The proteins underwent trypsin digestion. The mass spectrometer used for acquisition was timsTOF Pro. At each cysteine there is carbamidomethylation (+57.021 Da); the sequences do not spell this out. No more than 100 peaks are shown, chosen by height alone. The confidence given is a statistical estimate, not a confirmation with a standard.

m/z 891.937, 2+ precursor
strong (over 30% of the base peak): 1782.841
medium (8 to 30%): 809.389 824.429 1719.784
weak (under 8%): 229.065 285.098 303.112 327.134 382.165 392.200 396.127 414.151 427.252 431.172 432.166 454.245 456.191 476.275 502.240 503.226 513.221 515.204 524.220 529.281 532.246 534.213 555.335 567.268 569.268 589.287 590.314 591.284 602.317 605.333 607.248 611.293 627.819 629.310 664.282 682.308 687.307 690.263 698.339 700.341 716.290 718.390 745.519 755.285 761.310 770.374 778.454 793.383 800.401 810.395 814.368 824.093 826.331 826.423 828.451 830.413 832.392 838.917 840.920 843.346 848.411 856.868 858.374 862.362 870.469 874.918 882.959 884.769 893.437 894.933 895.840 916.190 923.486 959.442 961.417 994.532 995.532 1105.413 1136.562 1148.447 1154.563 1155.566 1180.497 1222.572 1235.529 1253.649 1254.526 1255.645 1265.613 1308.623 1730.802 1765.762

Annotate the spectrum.
476.28 (y4) | 590.31 (y5) | 824.43 (y7) | 923.49 (y8) | 994.53 (y9) | 1154.56 (y10) | 1253.65 (y11) | 826.42 (y15^2+) | 303.11 (b3) | 431.17 (b4) | 629.31 (b6) | 959.44 (b9) | 1136.56 (y10-18) | 569.27 (y10-17^2+) | 229.07 (b2-17) | 285.10 (b3-18) | 414.15 (b4-17) | 513.22 (b5-17) | 611.29 (b6-18) | 843.35 (b8-17) | 995.53 (y9 iso1) | 1155.57 (y10 iso1)

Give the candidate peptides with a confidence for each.
MNGQVVCAVPHNLESK
ID confidence: very strong, 99%

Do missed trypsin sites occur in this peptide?
There are none.

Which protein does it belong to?
Cold shock domain-containing protein E1 (Csde1, Q91W50), residues 100 to 115.

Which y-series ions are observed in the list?
y4, y5, y7, y8, y9, y10, y11 and y15.

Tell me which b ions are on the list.
b3, b4, b6 and b9.